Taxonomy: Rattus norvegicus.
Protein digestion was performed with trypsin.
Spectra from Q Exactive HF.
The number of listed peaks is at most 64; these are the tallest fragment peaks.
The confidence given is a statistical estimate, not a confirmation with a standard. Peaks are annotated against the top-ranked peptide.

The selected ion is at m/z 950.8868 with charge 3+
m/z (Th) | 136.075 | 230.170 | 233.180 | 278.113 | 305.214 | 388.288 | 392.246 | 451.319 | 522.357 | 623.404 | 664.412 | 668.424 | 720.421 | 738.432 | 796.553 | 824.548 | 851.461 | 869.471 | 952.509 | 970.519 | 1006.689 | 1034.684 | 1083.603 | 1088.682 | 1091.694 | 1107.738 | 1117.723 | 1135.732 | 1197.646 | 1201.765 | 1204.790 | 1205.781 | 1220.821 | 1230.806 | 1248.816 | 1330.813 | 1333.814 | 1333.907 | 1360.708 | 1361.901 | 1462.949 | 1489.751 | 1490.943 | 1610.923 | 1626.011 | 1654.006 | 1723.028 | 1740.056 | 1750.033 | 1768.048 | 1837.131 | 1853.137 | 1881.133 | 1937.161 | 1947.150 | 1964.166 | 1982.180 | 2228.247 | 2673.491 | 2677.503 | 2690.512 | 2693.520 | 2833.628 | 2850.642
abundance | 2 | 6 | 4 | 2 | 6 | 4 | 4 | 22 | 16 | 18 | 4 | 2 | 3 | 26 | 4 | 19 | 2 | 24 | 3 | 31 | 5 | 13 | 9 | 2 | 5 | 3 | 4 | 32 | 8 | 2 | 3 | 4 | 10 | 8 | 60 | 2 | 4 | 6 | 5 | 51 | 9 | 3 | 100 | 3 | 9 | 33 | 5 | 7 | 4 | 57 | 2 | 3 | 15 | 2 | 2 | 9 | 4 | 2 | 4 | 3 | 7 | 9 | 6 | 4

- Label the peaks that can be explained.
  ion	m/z
y1	451.319
y2	522.357
y3	623.404
y4	738.432
y5	869.471
y6	970.519
y7	1083.603
y8	1197.646
y9	1360.708
y10	1489.751
b1	392.246
b2	824.548
b4	1034.684
b5	1135.732
b6	1248.816
b7	1361.901
b8	1490.943
b9	1654.006
b10	1768.048
b11	1881.133
b12	1982.180
b14	2228.247
y4-H2O	720.421
y5-H2O	851.461
y6-H2O	952.509
b5-H2O	1117.723
b6-H2O	1230.806
b10-H2O	1750.033
b12-H2O	1964.166
a2	796.553
a4	1006.689
a5	1107.738
a6	1220.821
a7	1333.907
a8	1462.949
a9	1626.011
a10	1740.056
a11	1853.137
parent	2850.642
internal YN	278.113
Imm-Y	136.075
intact tag	305.214

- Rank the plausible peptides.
  [TMTpro]-SK[TMTpro]PLTLLEYNLTMDTAK[TMTpro] (confidence 99%)

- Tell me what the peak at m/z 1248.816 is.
  The identity of the m/z 1248.816 peak is b6: the first 6 residues (SKPLTL), charge 1+.

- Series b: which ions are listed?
  b1, b2, b4, b5, b6, b7, b8, b9, b10, b11, b12 and b14.

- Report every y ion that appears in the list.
  y1, y2, y3, y4, y5, y6, y7, y8, y9 and y10.

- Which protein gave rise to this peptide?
  WD repeat-containing protein 7 (Wdr7, Q9ERH3), residues 785 to 801.